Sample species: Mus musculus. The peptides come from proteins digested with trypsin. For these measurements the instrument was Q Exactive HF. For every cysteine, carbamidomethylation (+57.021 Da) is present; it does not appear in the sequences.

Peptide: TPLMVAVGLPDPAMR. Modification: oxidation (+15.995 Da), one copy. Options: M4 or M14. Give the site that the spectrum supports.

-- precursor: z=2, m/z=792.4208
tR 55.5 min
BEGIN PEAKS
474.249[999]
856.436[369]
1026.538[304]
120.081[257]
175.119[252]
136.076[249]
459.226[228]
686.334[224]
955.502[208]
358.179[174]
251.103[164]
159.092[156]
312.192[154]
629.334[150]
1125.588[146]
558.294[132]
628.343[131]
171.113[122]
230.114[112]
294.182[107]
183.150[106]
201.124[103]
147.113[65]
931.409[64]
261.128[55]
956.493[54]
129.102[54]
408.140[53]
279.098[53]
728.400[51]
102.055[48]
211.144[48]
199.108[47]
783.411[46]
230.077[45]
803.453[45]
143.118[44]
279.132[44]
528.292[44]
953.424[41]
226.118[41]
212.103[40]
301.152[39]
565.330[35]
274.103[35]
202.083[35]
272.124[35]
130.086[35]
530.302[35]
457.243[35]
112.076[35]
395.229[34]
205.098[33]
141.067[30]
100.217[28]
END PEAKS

The peptide is TPLM(+15.99)VAVGLPDPAMR, with the modification on M4. Judged by y4 at 474.249, y8 at 856.436 and y10 at 1026.538, the fit is to M4 and not to M14.

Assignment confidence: high, 99%
Peak identities: {"175.119": "y1", "474.249": "y4", "686.334": "y6", "856.436": "y8", "955.502": "y9", "1026.538": "y10", "199.108": "b2", "312.192": "b3", "459.226": "b4", "558.294": "b5", "629.334": "b6", "728.400": "b7", "294.182": "b3-18", "395.229": "b4-64", "565.330": "b6-64", "171.113": "a2", "530.302": "a5", "783.411": "prec-18^2+", "183.150": "internal-PL-28", "211.144": "internal-PL", "261.128": "internal-LM(+15.99)", "358.179": "internal-PLM(+15.99)"}